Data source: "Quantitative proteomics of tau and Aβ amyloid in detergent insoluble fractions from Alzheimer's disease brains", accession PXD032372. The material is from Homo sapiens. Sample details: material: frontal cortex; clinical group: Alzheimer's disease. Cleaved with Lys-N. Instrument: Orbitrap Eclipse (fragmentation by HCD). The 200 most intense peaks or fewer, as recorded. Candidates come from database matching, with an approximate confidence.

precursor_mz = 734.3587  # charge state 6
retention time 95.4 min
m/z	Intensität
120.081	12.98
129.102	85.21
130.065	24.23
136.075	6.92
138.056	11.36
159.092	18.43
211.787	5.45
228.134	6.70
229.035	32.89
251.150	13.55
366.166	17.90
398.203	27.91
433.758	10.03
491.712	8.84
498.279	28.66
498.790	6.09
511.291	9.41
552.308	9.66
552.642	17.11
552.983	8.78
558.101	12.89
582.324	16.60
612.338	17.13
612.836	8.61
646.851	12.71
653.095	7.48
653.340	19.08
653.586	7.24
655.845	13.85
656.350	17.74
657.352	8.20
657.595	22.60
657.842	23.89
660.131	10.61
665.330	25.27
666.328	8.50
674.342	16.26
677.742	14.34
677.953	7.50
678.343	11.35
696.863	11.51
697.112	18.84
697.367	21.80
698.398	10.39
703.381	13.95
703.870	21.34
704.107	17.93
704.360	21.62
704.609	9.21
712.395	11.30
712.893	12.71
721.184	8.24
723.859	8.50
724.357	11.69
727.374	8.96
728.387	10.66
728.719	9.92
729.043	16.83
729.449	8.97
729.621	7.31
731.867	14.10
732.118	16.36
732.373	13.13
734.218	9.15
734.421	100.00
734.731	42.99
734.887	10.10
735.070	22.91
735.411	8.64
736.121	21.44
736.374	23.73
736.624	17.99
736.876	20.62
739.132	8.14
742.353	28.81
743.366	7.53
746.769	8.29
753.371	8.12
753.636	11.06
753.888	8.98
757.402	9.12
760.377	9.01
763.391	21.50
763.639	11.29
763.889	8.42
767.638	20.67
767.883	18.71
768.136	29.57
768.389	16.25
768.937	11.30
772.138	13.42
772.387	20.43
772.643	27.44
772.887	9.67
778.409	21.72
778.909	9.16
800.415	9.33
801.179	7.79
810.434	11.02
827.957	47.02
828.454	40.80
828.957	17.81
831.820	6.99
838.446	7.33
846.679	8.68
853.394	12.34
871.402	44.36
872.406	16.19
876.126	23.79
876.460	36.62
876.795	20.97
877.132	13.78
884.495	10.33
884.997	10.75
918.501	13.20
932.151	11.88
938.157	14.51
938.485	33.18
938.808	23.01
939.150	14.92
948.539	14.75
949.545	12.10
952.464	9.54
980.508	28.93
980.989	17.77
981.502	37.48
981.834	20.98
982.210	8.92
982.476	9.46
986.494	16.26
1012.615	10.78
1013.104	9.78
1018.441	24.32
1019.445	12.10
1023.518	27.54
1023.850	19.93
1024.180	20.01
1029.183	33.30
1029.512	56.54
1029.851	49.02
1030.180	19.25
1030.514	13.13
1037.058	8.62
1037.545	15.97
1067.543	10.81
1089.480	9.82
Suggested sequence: KLQNQRGGRIFLQDIKKPDC[+57.0215]DDWESGLNAM[+15.9949]EC[+57.0215]ALHLE
How sure: 0.90
Modified residues: carbamidomethylation on C20, oxidation on M30 and carbamidomethylation on C32
Elemental formula: C187H298N56O61S3
Monoisotopic mass: 4400.1100 Da
Precursor error: -0.3 ppm
Matched intensity: 29%
Backbone bonds with an ion: 15 of 36
Protein: Ferritin heavy chain (FTH1, P02794)
Location: 72-108
Ions assigned: 120.08 -> imm. F; 159.09 -> imm. W; 398.20 -> y3; 511.29 -> y4; 552.31 -> b14+++; 552.64 -> b14+++ iso1; 582.32 -> y5; 612.34 -> b5; 724.36 -> y6-H2O; 742.35 -> y6; 827.96 -> b14++; 828.45 -> b14++ iso1; 828.96 -> b14++ iso2; 853.39 -> y7-H2O; 871.40 -> y7; 872.41 -> y7 iso1; 876.13 -> b22+++; 876.46 -> b22+++ iso1; 876.80 -> b22+++ iso2; 877.13 -> b22+++ iso3; 884.50 -> b15++; 885.00 -> b15++ iso1; 938.16 -> b23+++; 938.49 -> b23+++ iso1; 948.54 -> b16++; 1012.62 -> b17++; 1018.44 -> y8; 1019.45 -> y8 iso1; 1029.18 -> b26+++; 1029.51 -> b26+++ iso1; 1029.85 -> b26+++ iso2; 1030.18 -> b26+++ iso3; 1089.48 -> y9